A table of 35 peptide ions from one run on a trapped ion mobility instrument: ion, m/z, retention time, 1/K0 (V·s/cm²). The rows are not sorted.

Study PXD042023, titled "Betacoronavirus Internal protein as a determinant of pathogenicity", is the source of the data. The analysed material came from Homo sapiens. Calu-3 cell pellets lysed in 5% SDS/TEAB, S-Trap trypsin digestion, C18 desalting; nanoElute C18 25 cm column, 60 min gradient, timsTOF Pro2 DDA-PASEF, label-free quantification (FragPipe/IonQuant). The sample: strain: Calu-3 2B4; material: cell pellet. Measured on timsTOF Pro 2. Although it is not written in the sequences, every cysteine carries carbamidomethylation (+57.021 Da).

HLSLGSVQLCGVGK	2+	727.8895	33.0	1.024
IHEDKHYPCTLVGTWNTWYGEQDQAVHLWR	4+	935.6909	43.1	1.053
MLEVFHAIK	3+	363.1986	32.9	0.744
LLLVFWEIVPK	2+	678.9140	55.6	1.001
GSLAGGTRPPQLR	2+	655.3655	18.9	0.974
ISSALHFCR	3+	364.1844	20.2	0.753
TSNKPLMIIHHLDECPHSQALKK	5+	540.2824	22.6	0.832
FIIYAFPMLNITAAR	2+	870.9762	54.8	1.110
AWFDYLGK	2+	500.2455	42.2	0.833
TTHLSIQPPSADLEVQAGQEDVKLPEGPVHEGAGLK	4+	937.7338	39.5	1.111
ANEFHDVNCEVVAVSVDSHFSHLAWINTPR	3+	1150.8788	44.2	1.279
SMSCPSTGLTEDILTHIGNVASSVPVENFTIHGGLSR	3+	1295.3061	52.3	1.238
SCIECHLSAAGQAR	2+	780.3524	17.2	0.998
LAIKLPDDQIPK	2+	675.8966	35.9	1.024
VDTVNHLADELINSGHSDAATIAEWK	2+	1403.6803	45.6	1.398
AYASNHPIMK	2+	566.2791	11.3	0.882
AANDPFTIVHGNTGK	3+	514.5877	27.1	0.821
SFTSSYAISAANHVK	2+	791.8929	26.4	1.126
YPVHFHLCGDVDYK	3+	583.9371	30.3	0.854
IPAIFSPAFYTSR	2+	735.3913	47.2	1.014
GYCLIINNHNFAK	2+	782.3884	31.3	1.051
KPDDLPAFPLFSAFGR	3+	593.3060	50.8	0.805
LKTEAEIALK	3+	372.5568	20.8	0.761
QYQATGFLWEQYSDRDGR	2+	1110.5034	38.6	1.258
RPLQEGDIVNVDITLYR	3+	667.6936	41.6	0.945
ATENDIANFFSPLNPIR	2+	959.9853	51.0	1.120
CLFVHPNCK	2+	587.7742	17.4	0.882
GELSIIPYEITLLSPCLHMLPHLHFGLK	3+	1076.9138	54.4	1.164
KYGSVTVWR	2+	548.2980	20.5	0.869
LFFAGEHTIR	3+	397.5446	28.4	0.761
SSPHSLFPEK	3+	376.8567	17.8	0.703
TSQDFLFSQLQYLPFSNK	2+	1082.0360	53.0	1.220
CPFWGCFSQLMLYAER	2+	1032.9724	54.0	1.197
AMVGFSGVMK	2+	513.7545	33.2	0.856
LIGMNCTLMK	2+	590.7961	34.9	0.906